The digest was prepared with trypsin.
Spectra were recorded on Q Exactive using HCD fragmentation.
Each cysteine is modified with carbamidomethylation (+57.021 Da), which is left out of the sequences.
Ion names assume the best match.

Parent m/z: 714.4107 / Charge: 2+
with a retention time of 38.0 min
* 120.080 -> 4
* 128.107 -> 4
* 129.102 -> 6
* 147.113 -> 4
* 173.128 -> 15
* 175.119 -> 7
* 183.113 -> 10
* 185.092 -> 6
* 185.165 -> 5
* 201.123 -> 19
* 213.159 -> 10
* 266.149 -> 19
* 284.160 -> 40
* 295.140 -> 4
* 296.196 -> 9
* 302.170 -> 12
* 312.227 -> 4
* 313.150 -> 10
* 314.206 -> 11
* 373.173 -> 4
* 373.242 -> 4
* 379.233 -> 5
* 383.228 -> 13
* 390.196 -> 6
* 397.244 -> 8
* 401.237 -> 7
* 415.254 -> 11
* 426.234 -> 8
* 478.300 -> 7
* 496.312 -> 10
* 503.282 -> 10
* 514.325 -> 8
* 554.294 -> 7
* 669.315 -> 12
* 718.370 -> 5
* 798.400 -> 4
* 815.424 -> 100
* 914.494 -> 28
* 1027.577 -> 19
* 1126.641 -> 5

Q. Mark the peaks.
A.
y(1)-H2O: 129.102
y(1): 147.113
a(2): 173.128
b(2)-H2O: 183.113
internal PS: 185.092
internal VL-CO: 185.165
b(2): 201.123
internal VL: 213.159
b(3)-H2O: 284.160
internal PSQ-H2O: 295.140
internal TVL-H2O: 296.196
b(3): 302.170
internal VLV: 312.227
internal PSQ: 313.150
internal TVL: 314.206
y(3)-NH3: 373.173
a(4): 373.242
b(4)-H2O: 383.228
y(3): 390.196
internal LVPS: 397.244
b(4): 401.237
internal TTVL: 415.254
internal PSQL: 426.234
b(5)-H2O: 496.312
y(4): 503.282
b(5): 514.325
internal PSQLQ: 554.294
internal PSQLQD: 669.315
y(6): 718.370
y(7)-NH3: 798.400
y(7): 815.424
y(8): 914.494
y(9): 1027.577
y(10): 1126.641

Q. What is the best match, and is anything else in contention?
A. VTTVLVPSQLQDK (secure)

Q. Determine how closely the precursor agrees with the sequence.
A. Computed m/z 714.4088, giving +2.6 ppm error.

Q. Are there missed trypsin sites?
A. It has none.

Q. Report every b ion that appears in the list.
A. b2, b3, b4 and b5.

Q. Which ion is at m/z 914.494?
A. The identity of the m/z 914.494 peak is y(8): the last 8 residues (VPSQLQDK), charge 1+.